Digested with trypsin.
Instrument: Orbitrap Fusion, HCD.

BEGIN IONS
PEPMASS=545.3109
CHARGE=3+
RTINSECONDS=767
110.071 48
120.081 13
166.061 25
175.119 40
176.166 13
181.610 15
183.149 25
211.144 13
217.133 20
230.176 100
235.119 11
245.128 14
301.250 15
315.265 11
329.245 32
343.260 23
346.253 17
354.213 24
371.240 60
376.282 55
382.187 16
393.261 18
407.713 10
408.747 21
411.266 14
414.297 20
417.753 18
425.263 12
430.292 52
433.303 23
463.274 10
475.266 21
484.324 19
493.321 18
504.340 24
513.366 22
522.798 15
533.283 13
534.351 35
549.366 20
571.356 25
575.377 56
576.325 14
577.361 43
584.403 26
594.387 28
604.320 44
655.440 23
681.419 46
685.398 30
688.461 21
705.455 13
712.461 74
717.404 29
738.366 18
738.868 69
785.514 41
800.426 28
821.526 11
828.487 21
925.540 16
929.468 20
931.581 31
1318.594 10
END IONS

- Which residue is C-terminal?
  Arginine, R.

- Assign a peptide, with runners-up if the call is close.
  VTFK[+229.1629]EDNSLPVR (confidence 99%)

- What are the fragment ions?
  120.081 = imm F | 175.119 = y1 | 354.213 = y3-NH3 | 371.240 = y3 | 408.747 = b5-H2O²⁺ | 417.753 = b5²⁺ | 475.266 = b6²⁺ | 484.324 = y4 | 571.356 = y5 | 685.398 = y6 | 705.455 = b4 | 717.404 = y10²⁺ | 800.426 = y7 | 929.468 = y8

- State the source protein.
  Alkyl hydroperoxide reductase subunit F (ahpF, P35340), residues 50 to 61.

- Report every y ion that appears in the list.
  y1, y3, y4, y5, y6, y7, y8 and y10.

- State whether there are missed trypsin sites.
  1, after K4.